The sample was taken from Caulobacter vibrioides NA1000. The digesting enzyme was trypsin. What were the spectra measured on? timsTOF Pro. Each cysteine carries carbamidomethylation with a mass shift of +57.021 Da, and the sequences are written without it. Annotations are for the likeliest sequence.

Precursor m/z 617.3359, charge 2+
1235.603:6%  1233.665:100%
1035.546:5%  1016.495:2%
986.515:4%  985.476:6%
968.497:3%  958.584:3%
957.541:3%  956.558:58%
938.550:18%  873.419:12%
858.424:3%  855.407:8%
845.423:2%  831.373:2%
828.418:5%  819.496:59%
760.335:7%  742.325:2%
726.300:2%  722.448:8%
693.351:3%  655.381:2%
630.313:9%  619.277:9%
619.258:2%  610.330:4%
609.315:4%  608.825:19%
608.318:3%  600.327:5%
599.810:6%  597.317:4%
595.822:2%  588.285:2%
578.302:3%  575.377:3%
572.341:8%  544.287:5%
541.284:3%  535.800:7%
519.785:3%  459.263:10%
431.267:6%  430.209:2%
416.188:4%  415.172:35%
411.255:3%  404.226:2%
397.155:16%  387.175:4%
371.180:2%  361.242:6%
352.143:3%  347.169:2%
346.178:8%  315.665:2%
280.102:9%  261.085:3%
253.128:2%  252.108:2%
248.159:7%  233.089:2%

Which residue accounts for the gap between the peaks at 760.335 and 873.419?
Peak-to-peak difference 113.084; matches leucine or isoleucine (L/I), residue mass 113.084.

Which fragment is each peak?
{"precursor": 1233.67, "y7": 819.50, "y8": 956.56, "b3": 415.17, "precursor-NH3²⁺": 608.83, "y8-H2O": 938.55, "b3-H2O": 397.16, "b7": 873.42, "PFTI internal": 459.26, "PFTII internal": 572.34, "PFT internal": 346.18, "y6": 722.45, "b7-H2O": 855.41, "y2": 248.16, "y9²⁺": 535.80, "b6": 760.34, "y3": 361.24, "b9²⁺": 544.29, "a3": 387.18, "b8": 986.52, "b8-H2O": 968.50, "b2-NH3": 261.09, "precursor-H2O²⁺": 608.32, "y5": 575.38, "b6-H2O": 742.33, "NH internal": 252.11, "a7": 845.42}

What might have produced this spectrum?
YNHPFTIITK
How sure: confident
Other possibilities: none

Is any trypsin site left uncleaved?
Zero.

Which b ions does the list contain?
b3, b6, b7, b8 and b9.